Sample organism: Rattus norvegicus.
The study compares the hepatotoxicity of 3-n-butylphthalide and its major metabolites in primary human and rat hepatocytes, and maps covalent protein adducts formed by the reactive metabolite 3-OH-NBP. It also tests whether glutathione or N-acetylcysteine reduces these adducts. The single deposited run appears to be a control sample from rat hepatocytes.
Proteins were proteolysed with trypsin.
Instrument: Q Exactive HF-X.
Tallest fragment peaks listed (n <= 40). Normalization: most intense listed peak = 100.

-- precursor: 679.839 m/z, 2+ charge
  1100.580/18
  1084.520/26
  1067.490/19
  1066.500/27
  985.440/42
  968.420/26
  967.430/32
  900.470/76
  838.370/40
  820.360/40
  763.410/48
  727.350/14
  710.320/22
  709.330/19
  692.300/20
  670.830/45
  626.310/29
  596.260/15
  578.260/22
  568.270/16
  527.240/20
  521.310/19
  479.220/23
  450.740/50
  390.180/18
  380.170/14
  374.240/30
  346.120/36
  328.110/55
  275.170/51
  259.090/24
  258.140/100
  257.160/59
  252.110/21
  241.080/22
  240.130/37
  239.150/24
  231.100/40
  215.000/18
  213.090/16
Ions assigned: 231.100 is a2; 241.080 is b2-H2O; 252.110 is internal-HN; 257.160 is y2-H2O; 258.140 is y2-NH3; 259.090 is b2; 275.170 is y2; 328.110 is b3-H2O; 346.120 is b3; 374.240 is y3; 380.170 is internal-HNQ; 390.180 is internal-NQF; 450.740 is y7^2; 521.310 is y4; 527.240 is internal-HNQF; 568.270 is a5; 578.260 is b5-H2O; 596.260 is b5; 670.830 is prec-H2O^2; 692.300 is b6-H2O; 710.320 is b6; 763.410 is y6; 820.360 is b7-H2O; 838.370 is b7; 900.470 is y7; 967.430 is b8-H2O; 968.420 is b8-NH3; 985.440 is b8; 1066.500 is b9-H2O; 1067.490 is b9-NH3; 1084.520 is b9; 1100.580 is y9
Interpretation: EESIHNQFVQK (0.99)
Molecular formula: C59H91N17O20
Matched intensity: 86%
Backbone bonds with an ion: 8 of 10
Measured neutral mass: 1357.663 Da